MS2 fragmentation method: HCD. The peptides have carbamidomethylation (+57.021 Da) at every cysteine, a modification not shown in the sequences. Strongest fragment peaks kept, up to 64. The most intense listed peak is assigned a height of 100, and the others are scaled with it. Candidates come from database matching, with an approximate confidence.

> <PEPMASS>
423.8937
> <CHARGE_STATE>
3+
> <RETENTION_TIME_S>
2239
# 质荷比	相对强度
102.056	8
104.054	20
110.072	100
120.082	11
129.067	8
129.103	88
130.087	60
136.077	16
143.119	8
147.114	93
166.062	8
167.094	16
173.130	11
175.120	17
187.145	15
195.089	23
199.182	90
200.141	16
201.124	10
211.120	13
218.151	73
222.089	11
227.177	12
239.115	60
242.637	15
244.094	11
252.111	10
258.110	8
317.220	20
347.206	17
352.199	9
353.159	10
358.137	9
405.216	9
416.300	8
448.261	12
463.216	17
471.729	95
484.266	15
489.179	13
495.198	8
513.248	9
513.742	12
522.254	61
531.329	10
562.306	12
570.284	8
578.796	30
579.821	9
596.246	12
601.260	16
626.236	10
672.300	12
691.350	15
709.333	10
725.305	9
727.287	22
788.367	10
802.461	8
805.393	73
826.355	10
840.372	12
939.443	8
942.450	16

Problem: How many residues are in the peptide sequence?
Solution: Length: 11 residues.

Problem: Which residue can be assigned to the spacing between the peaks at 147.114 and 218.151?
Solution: The match is alanine (A): gap 71.037, residue mass 71.037.

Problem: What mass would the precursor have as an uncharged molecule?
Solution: Applying (m/z − 1.00728) × 3 yields 1268.659 Da.

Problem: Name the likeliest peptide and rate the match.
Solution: LLTHNENMVAK (very strong, 99%)

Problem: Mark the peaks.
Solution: 147.114 y1, 218.151 y2, 317.220 y3, 448.261 y4, 562.306 y5, 691.350 y6, 805.393 y7, 942.450 y8, 471.729 y8++, 522.254 y9++, 578.796 y10++, 227.177 b2, 129.103 y1-H2O, 130.087 y1-NH3, 200.141 y2-H2O, 201.124 y2-NH3, 788.367 y7-NH3, 463.216 y8-NH3++, 513.248 y9-H2O++, 513.742 y9-NH3++, 570.284 y10-NH3++, 199.182 a2, 211.120 int. TH-CO, 239.115 int. TH, 244.094 int. NE, 252.111 int. HN, 352.199 int. LTH, 353.159 int. THN, 358.137 int. NEN, 489.179 int. NENM, 495.198 int. HNEN, 102.056 imm E, 104.054 imm M, 110.072 imm H

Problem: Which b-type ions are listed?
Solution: b2.